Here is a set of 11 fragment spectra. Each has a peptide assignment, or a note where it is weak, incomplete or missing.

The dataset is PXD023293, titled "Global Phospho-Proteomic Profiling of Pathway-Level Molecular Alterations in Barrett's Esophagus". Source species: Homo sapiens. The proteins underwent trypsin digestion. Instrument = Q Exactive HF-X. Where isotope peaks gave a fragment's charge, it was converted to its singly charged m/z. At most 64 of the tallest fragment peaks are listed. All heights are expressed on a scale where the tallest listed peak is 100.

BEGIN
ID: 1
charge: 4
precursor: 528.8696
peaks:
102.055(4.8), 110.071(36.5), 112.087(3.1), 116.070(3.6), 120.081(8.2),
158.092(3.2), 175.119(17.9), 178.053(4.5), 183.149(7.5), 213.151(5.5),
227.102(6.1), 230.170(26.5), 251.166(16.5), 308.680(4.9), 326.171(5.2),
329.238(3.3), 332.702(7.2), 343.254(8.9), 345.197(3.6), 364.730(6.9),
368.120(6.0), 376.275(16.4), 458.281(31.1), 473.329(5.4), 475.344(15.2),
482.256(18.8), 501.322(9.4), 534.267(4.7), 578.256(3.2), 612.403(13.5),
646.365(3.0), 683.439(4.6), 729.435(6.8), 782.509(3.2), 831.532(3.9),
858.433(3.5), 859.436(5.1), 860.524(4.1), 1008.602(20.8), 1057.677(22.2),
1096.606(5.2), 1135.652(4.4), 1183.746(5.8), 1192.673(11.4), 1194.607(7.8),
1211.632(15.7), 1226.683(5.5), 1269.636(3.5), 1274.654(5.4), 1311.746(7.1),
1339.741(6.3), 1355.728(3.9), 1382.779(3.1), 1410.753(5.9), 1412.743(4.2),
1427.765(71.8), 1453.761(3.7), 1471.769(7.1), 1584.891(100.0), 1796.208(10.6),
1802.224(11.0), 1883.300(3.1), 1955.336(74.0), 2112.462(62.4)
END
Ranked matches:
1. (+229.16)-K(+229.16)K(+229.16)PLK(+229.16)QPK(+229.16)	fairly confident
Assigned peaks:
mz,ion
2112.462,parent+
230.170,tag ion
376.275,y1+
473.329,y2+

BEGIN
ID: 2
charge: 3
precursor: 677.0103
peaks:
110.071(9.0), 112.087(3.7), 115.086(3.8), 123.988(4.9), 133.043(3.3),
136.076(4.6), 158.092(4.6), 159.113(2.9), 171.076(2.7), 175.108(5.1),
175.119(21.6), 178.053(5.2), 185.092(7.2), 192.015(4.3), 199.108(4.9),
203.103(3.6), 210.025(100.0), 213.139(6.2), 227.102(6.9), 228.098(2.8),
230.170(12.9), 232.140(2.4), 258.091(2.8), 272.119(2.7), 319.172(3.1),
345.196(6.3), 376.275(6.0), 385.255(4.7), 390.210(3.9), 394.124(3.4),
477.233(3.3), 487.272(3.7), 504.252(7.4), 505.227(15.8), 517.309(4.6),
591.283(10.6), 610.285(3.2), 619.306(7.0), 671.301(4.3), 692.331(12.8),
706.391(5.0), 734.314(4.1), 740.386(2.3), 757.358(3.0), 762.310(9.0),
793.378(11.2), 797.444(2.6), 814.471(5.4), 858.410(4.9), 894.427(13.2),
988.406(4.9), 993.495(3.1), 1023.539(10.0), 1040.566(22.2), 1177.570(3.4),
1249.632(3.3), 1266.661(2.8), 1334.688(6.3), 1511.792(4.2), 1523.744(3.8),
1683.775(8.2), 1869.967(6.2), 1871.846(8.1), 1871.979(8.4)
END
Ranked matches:
1. (+229.16)-EQPLESASDHPIASYR	tentative
Assigned peaks:
mz,ion
175.119,y1+
230.170,tag ion
110.071,imm H
706.391,y6+
136.076,imm Y
158.092,y1-NH3+
487.272,b2+
112.087,imm R-NH3

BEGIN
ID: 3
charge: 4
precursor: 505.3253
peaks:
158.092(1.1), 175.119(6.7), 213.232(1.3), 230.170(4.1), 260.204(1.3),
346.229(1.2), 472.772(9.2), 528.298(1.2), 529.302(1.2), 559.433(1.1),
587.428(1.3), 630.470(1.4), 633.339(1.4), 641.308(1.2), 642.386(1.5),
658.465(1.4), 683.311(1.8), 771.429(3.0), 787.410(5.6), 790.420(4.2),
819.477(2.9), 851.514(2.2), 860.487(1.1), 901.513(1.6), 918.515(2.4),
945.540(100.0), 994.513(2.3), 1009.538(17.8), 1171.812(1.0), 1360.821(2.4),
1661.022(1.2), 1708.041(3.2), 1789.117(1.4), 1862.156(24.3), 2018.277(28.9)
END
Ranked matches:
1. (+229.16)-K(+229.16)APSK(+229.16)PSASTK(+229.16)	fairly confident
Assigned peaks:
mz,ion
2018.277,parent+
230.170,tag ion
819.477,y6+
1360.821,y9+
658.465,b2+
630.470,a2+
587.428,b1+
559.433,a1+

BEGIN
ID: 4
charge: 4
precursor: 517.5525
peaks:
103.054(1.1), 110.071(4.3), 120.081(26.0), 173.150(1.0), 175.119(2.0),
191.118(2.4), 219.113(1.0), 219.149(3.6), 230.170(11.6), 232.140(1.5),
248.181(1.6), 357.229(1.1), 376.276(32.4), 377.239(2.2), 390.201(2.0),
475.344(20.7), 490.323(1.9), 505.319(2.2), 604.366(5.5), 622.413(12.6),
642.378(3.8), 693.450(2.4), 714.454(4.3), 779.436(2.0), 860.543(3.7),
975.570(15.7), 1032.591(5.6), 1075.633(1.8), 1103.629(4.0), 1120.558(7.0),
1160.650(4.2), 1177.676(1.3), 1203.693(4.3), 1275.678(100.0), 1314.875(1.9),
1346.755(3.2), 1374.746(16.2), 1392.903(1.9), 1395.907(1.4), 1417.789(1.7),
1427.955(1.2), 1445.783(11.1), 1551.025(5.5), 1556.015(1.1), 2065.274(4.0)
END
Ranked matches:
1. (+229.16)-C(+57.02)LK(+229.16)DGAGDVAFVK(+229.16)	confident
Assigned peaks:
mz,ion
1275.678,b8+
376.276,y1+
120.081,imm F
475.344,y2+
1374.746,b9+
975.570,b4+
622.413,y3+
230.170,tag ion
1445.783,b10+
1032.591,b5+
1160.650,b7+
1103.629,b6+
860.543,b3+
1346.755,a9+
693.450,y4+
191.118,AF-CO internal
390.201,b1+
1075.633,a6+
1417.789,a10+
219.113,AF internal

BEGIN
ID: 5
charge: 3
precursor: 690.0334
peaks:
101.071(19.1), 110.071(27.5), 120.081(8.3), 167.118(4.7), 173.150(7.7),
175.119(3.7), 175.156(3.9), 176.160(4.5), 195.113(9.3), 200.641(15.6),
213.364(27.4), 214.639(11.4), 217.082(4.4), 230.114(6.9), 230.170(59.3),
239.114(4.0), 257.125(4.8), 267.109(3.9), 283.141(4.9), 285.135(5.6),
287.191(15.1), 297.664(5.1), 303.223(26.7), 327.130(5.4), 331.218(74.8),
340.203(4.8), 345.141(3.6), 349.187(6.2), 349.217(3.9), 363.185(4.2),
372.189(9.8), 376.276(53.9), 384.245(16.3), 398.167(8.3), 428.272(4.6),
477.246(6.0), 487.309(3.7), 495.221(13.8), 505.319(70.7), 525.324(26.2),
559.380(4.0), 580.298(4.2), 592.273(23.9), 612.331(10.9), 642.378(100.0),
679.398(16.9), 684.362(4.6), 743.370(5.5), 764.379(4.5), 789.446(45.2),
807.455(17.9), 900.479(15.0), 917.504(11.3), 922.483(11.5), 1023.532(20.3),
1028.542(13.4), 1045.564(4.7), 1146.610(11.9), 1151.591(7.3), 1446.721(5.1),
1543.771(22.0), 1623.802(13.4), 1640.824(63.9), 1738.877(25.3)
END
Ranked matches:
1. (+229.16)-TPPPGQDTQQFHEK(+229.16)	confident
Assigned peaks:
mz,ion
642.378,y3+
331.218,b1+
505.319,y2+
1640.824,y12+
230.170,tag ion
376.276,y1+
789.446,y4+
110.071,imm H
303.223,a1+
525.324,b3+
592.273,PPPGQD internal
1543.771,y11+
1023.532,b8+
101.071,imm Q
807.455,b6+
679.398,b5+
900.479,y5-NH3+
495.221,PPGQD internal
1623.802,y12-NH3+
1028.542,y6-NH3+
1146.610,y7+
922.483,b7+
917.504,y5+
195.113,PP internal
398.167,PGQD internal
120.081,imm F
1151.591,b9+
230.114,TQ internal
349.187,PPPG internal
477.246,PPPGQ internal
285.135,FH internal
327.130,QDT-H2O internal
1446.721,y10+
283.141,PGQ internal
257.125,QQ internal
167.118,PP-CO internal
1045.564,y6+
428.272,b2+
684.362,parent-NH3+++
217.082,DT internal
239.114,HE-CO internal
267.109,HE internal
487.309,y2-H2O+
345.141,QDT internal

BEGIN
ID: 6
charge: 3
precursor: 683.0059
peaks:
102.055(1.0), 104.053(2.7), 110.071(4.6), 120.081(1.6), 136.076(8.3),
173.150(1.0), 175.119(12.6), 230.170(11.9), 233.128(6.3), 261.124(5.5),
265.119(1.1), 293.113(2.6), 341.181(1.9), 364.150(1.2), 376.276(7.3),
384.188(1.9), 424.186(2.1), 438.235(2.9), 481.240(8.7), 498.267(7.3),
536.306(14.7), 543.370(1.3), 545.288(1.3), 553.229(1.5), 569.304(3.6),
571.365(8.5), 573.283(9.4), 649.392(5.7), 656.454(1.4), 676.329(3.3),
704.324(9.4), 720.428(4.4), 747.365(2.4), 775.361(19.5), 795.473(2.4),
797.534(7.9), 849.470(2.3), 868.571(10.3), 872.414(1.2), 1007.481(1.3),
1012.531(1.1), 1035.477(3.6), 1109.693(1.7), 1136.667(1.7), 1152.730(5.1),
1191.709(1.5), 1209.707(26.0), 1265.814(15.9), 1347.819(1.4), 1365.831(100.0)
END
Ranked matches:
1. (+229.16)-DNNMAPYYEALC(+57.02)K(+229.16)	confident
Assigned peaks:
mz,ion
775.361,b5+
536.306,y2+
230.170,tag ion
704.324,b4+
573.283,b3+
136.076,imm Y
376.276,y1+
649.392,y3+
720.428,y4+
1035.477,b7+
676.329,a4+
104.053,imm M
747.365,a5+
849.470,y5+
424.186,PYY internal
553.229,PYYE internal
545.288,a3+
1007.481,a7+
872.414,b6+
364.150,YEA internal
1012.531,y6+
102.055,imm E

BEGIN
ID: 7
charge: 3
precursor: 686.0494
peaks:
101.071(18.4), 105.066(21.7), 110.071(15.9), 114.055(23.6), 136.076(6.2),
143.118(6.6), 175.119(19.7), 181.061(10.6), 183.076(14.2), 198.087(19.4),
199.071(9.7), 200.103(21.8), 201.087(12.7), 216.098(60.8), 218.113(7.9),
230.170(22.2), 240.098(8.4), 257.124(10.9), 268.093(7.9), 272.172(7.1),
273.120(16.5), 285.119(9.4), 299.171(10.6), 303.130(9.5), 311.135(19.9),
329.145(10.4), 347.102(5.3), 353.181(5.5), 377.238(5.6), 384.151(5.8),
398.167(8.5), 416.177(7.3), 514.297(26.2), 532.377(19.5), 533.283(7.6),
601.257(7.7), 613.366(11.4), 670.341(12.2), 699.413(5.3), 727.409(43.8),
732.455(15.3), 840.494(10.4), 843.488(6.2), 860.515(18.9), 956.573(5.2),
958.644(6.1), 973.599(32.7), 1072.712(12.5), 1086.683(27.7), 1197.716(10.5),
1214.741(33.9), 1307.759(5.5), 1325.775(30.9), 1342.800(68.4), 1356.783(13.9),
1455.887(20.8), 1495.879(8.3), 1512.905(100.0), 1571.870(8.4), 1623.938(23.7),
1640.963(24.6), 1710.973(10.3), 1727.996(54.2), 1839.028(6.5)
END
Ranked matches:
1. (+42.01)-ASQSQGIQQLLQAEK(+229.16)R	confident
Assigned peaks:
mz,ion
1512.905,y11+
1342.800,y9+
216.098,SQ internal
1727.996,y13+
1214.741,y8+
973.599,y6+
1325.775,y9-NH3+
1086.683,y7+
1640.963,y12+
1623.938,y12-NH3+
114.055,b1+
230.170,tag ion
200.103,QA internal
1455.887,y10+
311.135,b3-H2O+
175.119,y1+
532.377,y2+
198.087,SQ-H2O internal
860.515,y5+
101.071,imm Q
273.120,SQG internal
732.455,y4+
183.076,b2-H2O+
201.087,b2+
257.124,QQ internal
299.171,QGI internal
1197.716,y8-NH3+
329.145,b3+
1710.973,y13-NH3+
303.130,SQS internal
285.119,SQS-H2O internal
398.167,b4-H2O+
1495.879,y11-NH3+
601.257,b6+
416.177,b4+
1839.028,y14-NH3+
843.488,y5-NH3+
956.573,y6-NH3+

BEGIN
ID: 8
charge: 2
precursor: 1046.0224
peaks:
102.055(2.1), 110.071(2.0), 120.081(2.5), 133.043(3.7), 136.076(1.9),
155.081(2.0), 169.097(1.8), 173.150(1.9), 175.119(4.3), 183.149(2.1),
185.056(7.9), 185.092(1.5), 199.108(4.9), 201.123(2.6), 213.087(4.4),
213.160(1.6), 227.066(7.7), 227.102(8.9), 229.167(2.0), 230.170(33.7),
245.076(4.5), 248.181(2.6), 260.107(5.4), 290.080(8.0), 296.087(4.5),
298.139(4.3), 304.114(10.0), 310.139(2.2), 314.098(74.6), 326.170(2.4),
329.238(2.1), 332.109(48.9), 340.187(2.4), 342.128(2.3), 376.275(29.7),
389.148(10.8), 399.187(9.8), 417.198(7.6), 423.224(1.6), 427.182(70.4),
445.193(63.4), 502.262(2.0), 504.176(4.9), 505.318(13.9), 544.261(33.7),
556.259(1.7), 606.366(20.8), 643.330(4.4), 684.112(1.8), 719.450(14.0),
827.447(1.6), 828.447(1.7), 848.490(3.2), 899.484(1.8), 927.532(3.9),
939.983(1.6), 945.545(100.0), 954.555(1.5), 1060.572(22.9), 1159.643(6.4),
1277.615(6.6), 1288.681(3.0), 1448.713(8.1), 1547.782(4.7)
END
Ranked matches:
1. (+42.01)-SDSLVVC(+57.02)EVDPELTEK(+229.16)	confident
Assigned peaks:
mz,ion
945.545,y6+
314.098,b3-H2O+
427.182,b4-H2O+
445.193,b4+
332.109,b3+
544.261,b5+
230.170,tag ion
376.275,y1+
1060.572,y7+
606.366,y3+
719.450,y4+
505.318,y2+
389.148,VC(+57.02)E internal
304.114,a3+
227.102,PE internal
1448.713,y10+
290.080,C(+57.02)E internal
227.066,b2-H2O+
417.198,a4+
1159.643,y8+
260.107,VC(+57.02) internal
199.108,PE-CO internal
504.176,C(+57.02)EVD internal
1547.782,y11+
245.076,b2+
213.087,DP internal
643.330,b6+
927.532,y6-H2O+
133.043,imm C(cam)
848.490,y5+
1288.681,y9+
201.123,SL internal
340.187,PEL internal
342.128,DPE internal
102.055,a1+
213.160,LV internal
185.092,DP-CO internal

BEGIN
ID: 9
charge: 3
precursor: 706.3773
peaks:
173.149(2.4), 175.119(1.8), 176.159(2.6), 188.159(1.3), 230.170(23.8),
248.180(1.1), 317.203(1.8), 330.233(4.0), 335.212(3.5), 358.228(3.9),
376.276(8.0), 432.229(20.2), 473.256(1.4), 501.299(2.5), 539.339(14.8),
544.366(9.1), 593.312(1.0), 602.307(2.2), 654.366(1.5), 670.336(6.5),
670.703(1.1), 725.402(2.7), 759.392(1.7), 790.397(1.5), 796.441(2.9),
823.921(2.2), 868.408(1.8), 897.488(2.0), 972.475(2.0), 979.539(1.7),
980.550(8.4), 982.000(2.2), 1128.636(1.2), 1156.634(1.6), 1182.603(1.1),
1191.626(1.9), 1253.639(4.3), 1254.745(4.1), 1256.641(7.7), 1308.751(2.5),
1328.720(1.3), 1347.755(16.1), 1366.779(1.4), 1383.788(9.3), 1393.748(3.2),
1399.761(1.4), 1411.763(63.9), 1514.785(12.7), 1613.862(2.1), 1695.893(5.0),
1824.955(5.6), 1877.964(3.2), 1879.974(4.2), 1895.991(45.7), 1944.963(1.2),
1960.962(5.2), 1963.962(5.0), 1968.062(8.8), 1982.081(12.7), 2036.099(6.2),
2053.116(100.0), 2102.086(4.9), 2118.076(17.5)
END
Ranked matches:
1. (+229.16)-QM(+15.99)NDEK(+229.16)TAADYK(+229.16)	fairly confident
Assigned peaks:
mz,ion
230.170,tag ion
539.339,y2+
1514.785,b10-CH4SO+
1383.788,y8+
376.276,y1+
670.336,b4-CH4SO+
1695.893,y11-CH4SO+
1254.745,y7+
330.233,a1+
358.228,b1+
796.441,y5+
725.402,y4+
602.307,b6-NH3++
897.488,y6+
1156.634,b6-CH4SO+
654.366,y3+
1399.761,b9-CH4SO+
1328.720,b8-CH4SO+

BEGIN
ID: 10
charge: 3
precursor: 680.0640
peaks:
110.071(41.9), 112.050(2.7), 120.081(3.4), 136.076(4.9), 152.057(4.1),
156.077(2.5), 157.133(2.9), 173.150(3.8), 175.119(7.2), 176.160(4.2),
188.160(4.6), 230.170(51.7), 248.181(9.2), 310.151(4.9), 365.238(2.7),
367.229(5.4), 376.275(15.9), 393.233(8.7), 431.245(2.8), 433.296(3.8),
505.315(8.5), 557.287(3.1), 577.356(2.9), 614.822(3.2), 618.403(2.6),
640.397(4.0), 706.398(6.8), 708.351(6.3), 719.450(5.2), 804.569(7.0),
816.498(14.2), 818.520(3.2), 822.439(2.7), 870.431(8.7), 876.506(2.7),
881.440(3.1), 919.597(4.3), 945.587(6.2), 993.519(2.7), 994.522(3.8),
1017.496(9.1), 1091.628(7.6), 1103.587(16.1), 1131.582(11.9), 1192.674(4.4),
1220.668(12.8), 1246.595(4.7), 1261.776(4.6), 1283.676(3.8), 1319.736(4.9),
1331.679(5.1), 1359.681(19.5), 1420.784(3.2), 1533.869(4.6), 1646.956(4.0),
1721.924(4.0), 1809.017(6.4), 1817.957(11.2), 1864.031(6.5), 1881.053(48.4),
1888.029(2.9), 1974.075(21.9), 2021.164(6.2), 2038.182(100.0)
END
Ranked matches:
1. (+229.16)-NK(+229.16)DFQEVTLEK(+229.16)	fairly confident
Assigned peaks:
mz,ion
2038.182,parent+
230.170,tag ion
376.275,y1+
816.498,b3+
1220.668,b6+
505.315,y2+
1091.628,b5+
719.450,y4+
1319.736,b7+
1533.869,b9+
1192.674,a6+
120.081,imm F
1420.784,b8+
818.520,y5+
618.403,y3+

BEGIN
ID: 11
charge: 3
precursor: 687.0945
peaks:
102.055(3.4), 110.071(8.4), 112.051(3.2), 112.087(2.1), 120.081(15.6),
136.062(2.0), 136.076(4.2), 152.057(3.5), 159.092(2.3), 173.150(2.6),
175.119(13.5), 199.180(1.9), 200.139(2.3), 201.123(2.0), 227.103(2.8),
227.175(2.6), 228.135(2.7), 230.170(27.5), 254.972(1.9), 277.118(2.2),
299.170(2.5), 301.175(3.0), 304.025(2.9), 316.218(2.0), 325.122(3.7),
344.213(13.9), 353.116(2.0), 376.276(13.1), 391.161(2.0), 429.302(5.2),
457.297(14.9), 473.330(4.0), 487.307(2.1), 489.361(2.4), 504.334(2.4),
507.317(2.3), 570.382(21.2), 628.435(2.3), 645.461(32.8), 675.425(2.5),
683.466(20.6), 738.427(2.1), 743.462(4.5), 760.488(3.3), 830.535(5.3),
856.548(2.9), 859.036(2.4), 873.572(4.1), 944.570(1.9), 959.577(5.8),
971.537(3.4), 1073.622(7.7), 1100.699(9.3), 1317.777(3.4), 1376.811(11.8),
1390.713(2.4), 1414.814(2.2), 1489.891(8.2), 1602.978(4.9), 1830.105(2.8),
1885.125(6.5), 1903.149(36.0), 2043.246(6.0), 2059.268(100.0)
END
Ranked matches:
1. (+229.16)-NLLIFENLIDLK(+229.16)R	confident
Assigned peaks:
mz,ion
2059.268,parent+
645.461,y3+
230.170,tag ion
570.382,b3+
683.466,b4+
120.081,imm F
457.297,b2+
344.213,b1+
175.119,y1+
1376.811,y9+
1100.699,y7+
1489.891,y10+
1073.622,b7+
959.577,b6+
830.535,b5+
429.302,a2+
1602.978,y11+
743.462,y4-NH3+
873.572,y5+
102.055,imm E
760.488,y4+
856.548,y5-NH3+
228.135,NL internal
227.175,LL internal
628.435,y3-NH3+
200.139,NL-CO internal
1414.814,b10+
277.118,FE internal
112.087,imm R-NH3
391.161,FEN internal
316.218,a1+
199.180,LL-CO internal